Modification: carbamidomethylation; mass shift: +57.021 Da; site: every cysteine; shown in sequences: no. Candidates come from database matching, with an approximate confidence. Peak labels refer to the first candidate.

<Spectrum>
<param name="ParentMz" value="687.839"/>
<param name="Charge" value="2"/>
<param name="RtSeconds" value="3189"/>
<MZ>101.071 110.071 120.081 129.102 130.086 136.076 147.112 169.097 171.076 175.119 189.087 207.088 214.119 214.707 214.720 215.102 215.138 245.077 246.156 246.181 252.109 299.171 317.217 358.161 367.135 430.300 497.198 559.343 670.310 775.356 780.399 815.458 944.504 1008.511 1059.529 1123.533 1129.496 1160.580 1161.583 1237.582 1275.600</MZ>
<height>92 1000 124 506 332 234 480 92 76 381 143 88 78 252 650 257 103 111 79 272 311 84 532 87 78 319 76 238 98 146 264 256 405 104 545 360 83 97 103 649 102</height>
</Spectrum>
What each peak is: 147.112 is y1 +K; 246.181 is y2 +V; 317.217 is y3 +A; 430.300 is y4 +I; 559.343 is y5 +E; 815.458 is y7 +QQ; 944.504 is y8 +E; 1059.529 is y9 +D; 1160.580 is y10 +T; 1275.600 is y11 +N[Deamidated]; 215.102 is b2 +VN[Deamidated]; 1129.496 is b10; 129.102 is y1-H2O; 130.086 is y1-NH3; 101.071 is imm(Q); 1161.583 is y10 isotope
Top candidate: VN[Deamidated]TDEQQEIAVK
ID confidence: 0.99
Runners-up: none found
Mods: deamidation on N2
Theoretical neutral mass: 1373.6674 Da
Intensity explained: 45%
Bond coverage: 10 of 11
Order taken from the database: none

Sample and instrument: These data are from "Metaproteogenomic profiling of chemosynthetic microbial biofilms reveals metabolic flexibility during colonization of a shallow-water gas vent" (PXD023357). Digestion protease: trypsin.